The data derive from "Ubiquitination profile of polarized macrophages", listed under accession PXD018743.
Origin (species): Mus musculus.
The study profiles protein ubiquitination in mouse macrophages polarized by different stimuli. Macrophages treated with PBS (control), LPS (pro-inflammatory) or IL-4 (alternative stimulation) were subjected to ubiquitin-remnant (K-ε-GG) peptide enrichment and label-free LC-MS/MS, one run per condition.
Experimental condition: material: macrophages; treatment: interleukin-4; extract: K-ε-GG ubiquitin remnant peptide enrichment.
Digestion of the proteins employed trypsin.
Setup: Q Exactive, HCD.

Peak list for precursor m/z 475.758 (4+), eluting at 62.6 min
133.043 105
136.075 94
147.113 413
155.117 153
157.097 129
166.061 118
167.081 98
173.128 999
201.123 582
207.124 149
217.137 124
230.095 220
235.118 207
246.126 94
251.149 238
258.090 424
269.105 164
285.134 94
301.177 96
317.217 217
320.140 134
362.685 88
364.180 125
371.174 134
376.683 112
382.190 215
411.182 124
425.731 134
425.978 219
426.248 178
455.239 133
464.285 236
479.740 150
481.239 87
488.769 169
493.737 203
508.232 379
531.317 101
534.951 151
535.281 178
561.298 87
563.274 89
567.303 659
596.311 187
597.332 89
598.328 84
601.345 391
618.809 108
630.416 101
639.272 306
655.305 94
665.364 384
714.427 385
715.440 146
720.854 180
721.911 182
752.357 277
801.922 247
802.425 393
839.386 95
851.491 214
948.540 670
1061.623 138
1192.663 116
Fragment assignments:
immonium C(cam): 133.043
y1: 147.113
a2: 173.128
b2: 201.123
PH-CO internal: 207.124
PC[Carbamidomethyl]-CO internal: 230.095
PH internal: 235.118
LH internal: 251.149
PC[Carbamidomethyl] internal: 258.090
HM internal: 269.105
HF internal: 285.134
y5++: 301.177
y3: 317.217
PC[Carbamidomethyl]L internal: 371.174
LHM internal: 382.190
C[Carbamidomethyl]LH internal: 411.182
y14++++: 425.731
y14++++ isotope: 425.978
y7++: 426.248
LHFG internal: 455.239
y4: 464.285
PC[Carbamidomethyl]LH internal: 508.232
y9++: 531.317
y13+++: 534.951
HLHF internal: 535.281
y14+++: 567.303
y15+++: 596.311
y5: 601.345
PC[Carbamidomethyl]LHM internal: 639.272
y11++: 665.364
y6: 714.427
y12++: 721.911
PC[Carbamidomethyl]LHML internal: 752.357
y13++: 801.922
y13++ isotope: 802.425
b7: 839.386
y7: 851.491
y8: 948.540
y9: 1061.623
y10: 1192.663
Proposed peptide: LSPC[Carbamidomethyl]LHMLPHLHFGLK
P(correct): 99%
Also possible: none
Calculated mass: 1899.0012 Da; Bonds covered: 14 of 15; Species: Mus musculus; Neutral mass: 1899.003 Da; Cleavage: one end was not made by the enzyme